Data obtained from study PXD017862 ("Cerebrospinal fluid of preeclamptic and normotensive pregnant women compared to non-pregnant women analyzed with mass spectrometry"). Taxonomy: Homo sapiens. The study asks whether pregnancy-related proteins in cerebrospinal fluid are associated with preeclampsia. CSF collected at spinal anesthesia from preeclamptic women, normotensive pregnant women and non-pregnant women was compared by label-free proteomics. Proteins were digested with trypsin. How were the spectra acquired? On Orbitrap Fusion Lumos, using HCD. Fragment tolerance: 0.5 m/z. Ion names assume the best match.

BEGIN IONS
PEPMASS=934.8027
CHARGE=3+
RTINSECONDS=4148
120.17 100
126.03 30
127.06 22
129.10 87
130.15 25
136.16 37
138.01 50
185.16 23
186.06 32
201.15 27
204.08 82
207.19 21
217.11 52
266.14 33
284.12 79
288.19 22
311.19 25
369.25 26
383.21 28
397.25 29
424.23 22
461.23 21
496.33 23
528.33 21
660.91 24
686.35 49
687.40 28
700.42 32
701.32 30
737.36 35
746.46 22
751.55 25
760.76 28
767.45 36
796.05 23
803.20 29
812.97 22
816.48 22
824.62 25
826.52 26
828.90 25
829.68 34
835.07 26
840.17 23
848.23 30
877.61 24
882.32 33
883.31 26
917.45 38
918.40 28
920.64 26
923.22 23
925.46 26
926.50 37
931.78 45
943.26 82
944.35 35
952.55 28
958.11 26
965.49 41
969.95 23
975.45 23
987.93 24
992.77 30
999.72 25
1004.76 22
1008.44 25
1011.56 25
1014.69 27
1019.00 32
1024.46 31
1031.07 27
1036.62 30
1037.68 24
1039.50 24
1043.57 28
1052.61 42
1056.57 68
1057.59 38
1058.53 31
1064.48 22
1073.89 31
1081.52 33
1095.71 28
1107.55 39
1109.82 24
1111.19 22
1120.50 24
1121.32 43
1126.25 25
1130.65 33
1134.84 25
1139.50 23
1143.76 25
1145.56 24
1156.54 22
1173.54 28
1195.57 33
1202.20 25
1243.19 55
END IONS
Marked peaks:
y2 +HK	284.12
y3 +V	383.21
y4 +L	496.33
y6 +GF	700.42
y7 +E	829.68
y8 +N	943.26
y9 +L	1056.57
y20(3+)	767.45
b2 +IS	201.15
b8	882.32
b13(2+)	686.35
b15(2+) +FE	824.62
b18(2+) +VLN	987.93
y1-18	129.10
y2-18	266.14
y8-18	925.46
y9-17	1039.50
b3-18	311.19
imm(F)	120.17
y8+i	944.35
y9+i	1057.59
Match: ISQACELHVAGFDFEVLNEGFLVHK
Reliability: 99%
Mods: none
Elemental formula: C128H192N32O37S
Explained intensity: 28%
Bond coverage: 12 of 24
From protein: Beta-1,4-glucuronyltransferase 1 (B4GAT1, O43505)
Location: 350-374
Neutral mass: 2801.386 Da